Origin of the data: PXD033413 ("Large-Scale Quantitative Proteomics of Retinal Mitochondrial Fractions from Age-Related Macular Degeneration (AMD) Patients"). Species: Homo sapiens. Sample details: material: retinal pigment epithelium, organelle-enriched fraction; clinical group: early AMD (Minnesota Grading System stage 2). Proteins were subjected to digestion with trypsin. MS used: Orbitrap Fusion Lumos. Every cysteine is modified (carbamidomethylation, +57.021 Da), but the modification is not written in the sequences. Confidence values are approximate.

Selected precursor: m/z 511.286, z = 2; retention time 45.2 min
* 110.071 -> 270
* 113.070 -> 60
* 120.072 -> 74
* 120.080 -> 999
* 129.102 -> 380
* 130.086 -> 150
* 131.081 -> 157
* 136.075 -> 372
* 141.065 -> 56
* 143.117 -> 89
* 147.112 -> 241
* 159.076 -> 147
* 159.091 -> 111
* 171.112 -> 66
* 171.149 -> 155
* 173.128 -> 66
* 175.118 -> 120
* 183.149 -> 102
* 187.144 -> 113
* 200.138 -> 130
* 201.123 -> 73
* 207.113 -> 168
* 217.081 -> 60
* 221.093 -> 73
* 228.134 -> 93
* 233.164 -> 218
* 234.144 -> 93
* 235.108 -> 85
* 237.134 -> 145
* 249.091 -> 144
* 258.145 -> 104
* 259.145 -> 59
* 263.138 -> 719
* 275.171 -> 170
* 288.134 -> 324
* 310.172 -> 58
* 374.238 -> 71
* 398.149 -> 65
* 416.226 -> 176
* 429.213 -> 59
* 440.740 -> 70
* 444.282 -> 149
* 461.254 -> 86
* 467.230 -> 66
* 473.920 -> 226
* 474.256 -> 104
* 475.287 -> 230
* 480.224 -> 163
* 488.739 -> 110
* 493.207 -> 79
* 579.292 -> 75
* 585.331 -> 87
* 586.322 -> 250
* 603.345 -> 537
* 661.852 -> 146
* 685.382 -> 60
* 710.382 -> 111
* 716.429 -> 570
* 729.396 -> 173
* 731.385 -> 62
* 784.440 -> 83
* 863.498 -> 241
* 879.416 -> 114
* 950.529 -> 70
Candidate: ASFLQTVQK (0.99)
Elemental formula: C46H76N12O14
Matched intensity: 52%
Cleavages seen: 8 of 8
From protein: Evolutionarily conserved signaling intermediate in Toll pathway, mitochondrial (ECSIT, Q9BQ95)
Residues: 87-95
Taxon: Homo sapiens
Order not fixed by the main ion series: none
Identified fragments: [(120.080, "imm(F)"), (129.102, "y1-H2O"), (130.086, "y1-NH3"), (131.081, "a2"), (141.065, "b2-H2O"), (147.112, "y1"), (159.076, "b2"), (173.128, "int(TV-CO)"), (200.138, "int(VQ-CO)"), (201.123, "int(TV)"), (207.113, "int(SF-CO)"), (228.134, "int(VQ)"), (235.108, "int(SF)"), (258.145, "y2-NH3"), (275.171, "y2"), (288.134, "b3-H2O"), (374.238, "y3"), (475.287, "y4"), (585.331, "y5-H2O"), (586.322, "y5-NH3"), (603.345, "y5"), (716.429, "y6"), (729.396, "b7-H2O"), (863.498, "y7"), (950.529, "y8")]